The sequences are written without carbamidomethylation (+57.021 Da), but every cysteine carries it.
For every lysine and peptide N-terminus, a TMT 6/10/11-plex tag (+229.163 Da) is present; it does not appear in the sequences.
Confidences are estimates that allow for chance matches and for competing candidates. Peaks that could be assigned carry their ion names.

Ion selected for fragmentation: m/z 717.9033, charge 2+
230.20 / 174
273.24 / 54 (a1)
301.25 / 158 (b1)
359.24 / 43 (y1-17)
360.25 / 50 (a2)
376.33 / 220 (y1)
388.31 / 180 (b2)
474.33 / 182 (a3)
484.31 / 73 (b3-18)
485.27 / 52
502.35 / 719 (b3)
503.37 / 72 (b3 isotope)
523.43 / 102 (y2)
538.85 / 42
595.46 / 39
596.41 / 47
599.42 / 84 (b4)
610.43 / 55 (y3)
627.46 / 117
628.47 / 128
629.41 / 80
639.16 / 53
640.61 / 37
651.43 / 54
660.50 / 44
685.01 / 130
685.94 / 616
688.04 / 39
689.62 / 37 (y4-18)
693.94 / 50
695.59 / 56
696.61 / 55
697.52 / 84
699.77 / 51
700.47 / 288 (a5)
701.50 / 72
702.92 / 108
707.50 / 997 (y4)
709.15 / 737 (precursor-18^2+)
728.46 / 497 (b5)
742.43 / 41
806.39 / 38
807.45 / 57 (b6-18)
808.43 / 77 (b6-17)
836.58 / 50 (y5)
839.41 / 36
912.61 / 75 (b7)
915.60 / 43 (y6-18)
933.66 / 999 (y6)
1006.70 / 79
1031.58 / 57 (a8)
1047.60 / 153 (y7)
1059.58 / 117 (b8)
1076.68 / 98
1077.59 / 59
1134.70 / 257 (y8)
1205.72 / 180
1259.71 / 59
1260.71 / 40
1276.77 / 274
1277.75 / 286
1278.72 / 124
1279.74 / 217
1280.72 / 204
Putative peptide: ASNPEPSFK
Est. probability: 0.99
Modifications: only the fixed ones | Formula: C59[13C]8H105N13[15N]2O19 | Precursor mass error: +0.0 ppm | Matched intensity: 62% | Cleavages seen: 8 of 8 | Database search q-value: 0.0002 | Protein match: BCL-6 corepressor (BCOR, Q6W2J9) | Residues: 619-627 | Species: Homo sapiens | Measured neutral mass: 1433.792 Da | Residues the ladder does not order: none

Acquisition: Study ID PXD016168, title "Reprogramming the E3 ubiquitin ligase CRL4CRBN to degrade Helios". The sample comes from Homo sapiens. Sample conditions: run type: fraction series; strain: Jurkat; material: cells; health: T-cell acute lymphoblastic leukemia cell line; time: 4 hours; tmt channels: vehicle (DMSO) x3, ALV1 1 µM, ALV2 1 µM; fraction: 16. enzyme=trypsin. Data were collected with CID fragmentation on Orbitrap Fusion Lumos. Fragment tolerance: 0.5 m/z.